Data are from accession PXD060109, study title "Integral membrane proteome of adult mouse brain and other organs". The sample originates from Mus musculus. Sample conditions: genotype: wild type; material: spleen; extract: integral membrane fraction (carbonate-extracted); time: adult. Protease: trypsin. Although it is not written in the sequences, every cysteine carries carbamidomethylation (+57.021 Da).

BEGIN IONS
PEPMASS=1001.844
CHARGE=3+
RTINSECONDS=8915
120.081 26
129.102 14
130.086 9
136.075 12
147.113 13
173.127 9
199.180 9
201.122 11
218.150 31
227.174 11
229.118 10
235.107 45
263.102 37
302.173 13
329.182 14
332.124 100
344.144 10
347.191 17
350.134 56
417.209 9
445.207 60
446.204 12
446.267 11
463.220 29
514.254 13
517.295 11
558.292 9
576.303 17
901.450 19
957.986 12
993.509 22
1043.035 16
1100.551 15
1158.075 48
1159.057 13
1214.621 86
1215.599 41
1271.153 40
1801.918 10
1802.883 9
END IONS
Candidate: DFSLILDDVAITELSFSREYTAAVEAK
Reliability: very high, 99%
Molecular formula: C135H211N31O46
Calculated monoisotopic mass: 3002.5124 Da
Matched intensity: 88%
Protein: Prohibitin-2 (Phb2, O35129)
Position in protein: 174-200
Species: Mus musculus
Residues whose order the peaks leave open: D1-F2, L6-D7, T12-Y20, T21-A22
Labelled peaks:
immonium F 120.08
y1-H2O 129.10
y1-NH3 130.09
immonium Y 136.08
y1 147.11
int. LI-CO 199.18
y2-NH3 201.12
y2 218.15
int. LI 227.17
int. LD 229.12
a2 235.11
b2 263.10
y3-H2O 329.18
b3-H2O 332.12
int. LDD 344.14
y3 347.19
b3 350.13
b4-H2O 445.21
y4 446.27
b4 463.22
y5 517.30
b5-H2O 558.29
b5 576.30
y16++ 901.45
y17++ 957.99
y18++ 993.51
y19++ 1043.04
y20++ 1100.55
b20++ 1158.08
y22++ 1214.62
y23++ 1271.15
y16 1801.92